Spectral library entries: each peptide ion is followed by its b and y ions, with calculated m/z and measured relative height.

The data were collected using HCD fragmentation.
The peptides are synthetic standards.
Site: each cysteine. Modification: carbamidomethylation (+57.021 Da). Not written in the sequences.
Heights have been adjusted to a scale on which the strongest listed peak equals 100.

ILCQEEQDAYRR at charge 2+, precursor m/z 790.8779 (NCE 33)
175.119	86	y1
227.175	29	b2
387.206	29	b3
469.228	14	y7^2
565.320	100	y4
677.794	57	y10^2
734.336	43	y11^2
808.406	14	y6
1016.435	14	b8
1406.637	14	b11

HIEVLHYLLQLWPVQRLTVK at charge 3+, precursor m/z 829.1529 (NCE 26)
251.150	40	b2
623.851	40	b10^2
680.393	40	b11^2
940.594	40	y8
1118.154	60	y18^2
1118.636	100	b9

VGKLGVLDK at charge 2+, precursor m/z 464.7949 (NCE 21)
147.113	29	y1
157.097	7	b2
262.140	17	y2
285.192	23	b3
375.224	12	y3
386.750	67	y7^2
398.276	39	b4
415.261	100	y8^2
455.298	7	b5
474.292	6	y4
531.314	66	y5
554.366	14	b6
644.398	85	y6
667.450	13	b7
772.493	11	y7
782.477	31	b8
829.514	39	y8